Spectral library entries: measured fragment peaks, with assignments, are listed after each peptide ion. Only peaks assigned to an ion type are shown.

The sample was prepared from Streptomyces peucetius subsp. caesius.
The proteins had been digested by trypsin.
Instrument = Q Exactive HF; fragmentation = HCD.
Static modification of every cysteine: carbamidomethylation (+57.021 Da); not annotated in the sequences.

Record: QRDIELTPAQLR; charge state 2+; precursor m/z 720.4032
101.071/88[a1] 112.087/83[immonium R-NH3] 158.093/124[y1-NH3] 169.098/89[PA internal] 175.119/612[y1]
267.157/82[b2-H2O] 268.140/176[b2-NH3] 271.180/78[y2-NH3] 285.166/175[b2] 297.157/138[PAQ internal]
400.194/198[b3] 567.323/101[y5-NH3] 584.351/305[y5] 642.317/180[b5] 685.398/194[y6]
711.396/999[prec-H2O^2+] 755.412/59[b6] 798.488/260[y7] 838.443/81[b7-H2O] 856.450/187[b7]
927.529/171[y8] 1040.615/156[y9] 1152.604/151[b10] 1155.643/243[y10] 1237.699/80[a11]
1265.679/77[b11]
Estimated confidence: secure